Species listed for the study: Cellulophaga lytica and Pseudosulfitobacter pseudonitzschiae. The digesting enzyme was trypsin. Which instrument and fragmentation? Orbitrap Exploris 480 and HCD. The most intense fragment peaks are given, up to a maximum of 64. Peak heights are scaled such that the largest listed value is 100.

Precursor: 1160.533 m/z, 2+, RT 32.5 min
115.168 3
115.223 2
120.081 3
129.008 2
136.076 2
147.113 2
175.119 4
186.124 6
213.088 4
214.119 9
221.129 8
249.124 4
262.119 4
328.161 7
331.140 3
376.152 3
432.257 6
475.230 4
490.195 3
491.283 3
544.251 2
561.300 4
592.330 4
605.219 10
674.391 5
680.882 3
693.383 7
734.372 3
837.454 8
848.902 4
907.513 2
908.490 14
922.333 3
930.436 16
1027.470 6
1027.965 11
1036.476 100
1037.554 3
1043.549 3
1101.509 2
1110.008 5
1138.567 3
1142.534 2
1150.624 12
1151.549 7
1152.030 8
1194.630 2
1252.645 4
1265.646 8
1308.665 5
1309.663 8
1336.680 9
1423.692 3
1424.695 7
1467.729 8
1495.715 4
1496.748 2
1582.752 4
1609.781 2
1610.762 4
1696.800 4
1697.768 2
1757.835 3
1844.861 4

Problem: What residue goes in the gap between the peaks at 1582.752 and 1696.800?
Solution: The two peaks differ by 114.048; this matches asparagine (N), residue mass 114.043.

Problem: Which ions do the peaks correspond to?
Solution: 120.081 [immonium F], 136.076 [immonium Y], 175.119 [y(1)], 213.088 [internal PD], 221.129 [a(2)], 249.124 [b(2)], 376.152 [internal PDY], 432.257 [y(4)], 490.195 [internal PDYN], 561.300 [y(5)], 605.219 [internal PDYND], 674.391 [y(6)], 734.372 [y(13)++], 837.454 [y(7)], 848.902 [y(15)++], 908.490 [y(8)], 930.436 [y(16)++], 1027.470 [y(18)-H2O++], 1027.965 [y(18)-NH3++], 1036.476 [y(18)++], 1110.008 [y(19)++], 1150.624 [y(10)], 1152.030 [parent-NH3++], 1265.646 [y(11)], 1336.680 [y(12)], 1467.729 [y(13)], 1582.752 [y(14)], 1696.800 [y(15)]

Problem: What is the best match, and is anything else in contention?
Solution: TFPDYNDMADNKAYLESVAR
P(correct): 0.99
Not ruled out: none in contention
Probable co-eluting peptide: NVNFSFDADGGGTETLTTSGTVK [z=2] - 147.113 [y(1)], 214.119 [b(2)], 328.161 [b(3)], 475.230 [b(4)], 491.283 [y(5)], 592.330 [y(6)], 693.383 [y(7)], 907.513 [y(9)], 1194.630 [y(12)], 1308.665 [y(14)], 1423.692 [y(15)]